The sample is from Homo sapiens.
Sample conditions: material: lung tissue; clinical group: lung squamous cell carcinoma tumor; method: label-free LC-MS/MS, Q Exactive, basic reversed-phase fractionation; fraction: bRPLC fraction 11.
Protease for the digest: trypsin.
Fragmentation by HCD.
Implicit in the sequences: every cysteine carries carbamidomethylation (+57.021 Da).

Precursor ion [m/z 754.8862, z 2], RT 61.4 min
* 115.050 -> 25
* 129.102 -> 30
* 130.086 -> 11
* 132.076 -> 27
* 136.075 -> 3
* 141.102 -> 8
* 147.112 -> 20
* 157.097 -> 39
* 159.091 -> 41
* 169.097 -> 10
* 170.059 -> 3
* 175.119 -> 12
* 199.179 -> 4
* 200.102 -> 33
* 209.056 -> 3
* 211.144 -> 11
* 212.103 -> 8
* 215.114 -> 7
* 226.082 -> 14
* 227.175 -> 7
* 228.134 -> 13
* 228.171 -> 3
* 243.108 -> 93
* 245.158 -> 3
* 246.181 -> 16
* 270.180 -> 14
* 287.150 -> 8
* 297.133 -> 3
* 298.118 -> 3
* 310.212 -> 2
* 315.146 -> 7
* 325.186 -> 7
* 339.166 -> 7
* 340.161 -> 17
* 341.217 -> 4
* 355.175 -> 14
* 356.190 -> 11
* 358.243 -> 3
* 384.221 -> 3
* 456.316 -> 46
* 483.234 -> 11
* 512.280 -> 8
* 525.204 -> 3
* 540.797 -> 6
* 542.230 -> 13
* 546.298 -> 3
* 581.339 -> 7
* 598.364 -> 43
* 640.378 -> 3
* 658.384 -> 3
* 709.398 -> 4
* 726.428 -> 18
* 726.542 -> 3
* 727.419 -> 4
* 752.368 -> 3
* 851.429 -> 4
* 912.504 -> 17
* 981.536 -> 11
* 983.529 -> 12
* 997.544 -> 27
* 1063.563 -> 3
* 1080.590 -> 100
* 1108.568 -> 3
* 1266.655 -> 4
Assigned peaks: 175.119 -> y1 +R, 598.364 -> y5, 726.428 -> y6 +Q, 912.504 -> y7 +W, 983.529 -> y8 +A, 1080.590 -> y9 +P, 540.797 -> y9^2+, 1266.655 -> y10 +W, 115.050 -> b1 +[+43.0058]-A, 243.108 -> b2 +Q, 581.339 -> y5-17, 709.398 -> y6-17, 1063.563 -> y9-17, 226.082 -> b2-17, 215.114 -> a2, 141.102 -> int(PA-28), 169.097 -> int(PA), 211.144 -> int(PL), 228.134 -> int(LN), 287.150 -> int(QW-28), 315.146 -> int(QW), 325.186 -> int(PLN), 355.175 -> int(WPA), 483.234 -> int(QWPA), 159.091 -> immonium W
Candidate peptides:
- [+43.0058]-AQWPAWQPLNVR - high
Chemical formula: C70H101N21O17
Monoisotopic mass: 1507.7684 Da
Precursor mass error: -7.0 ppm
Order not fixed by the main ion series: P8-V11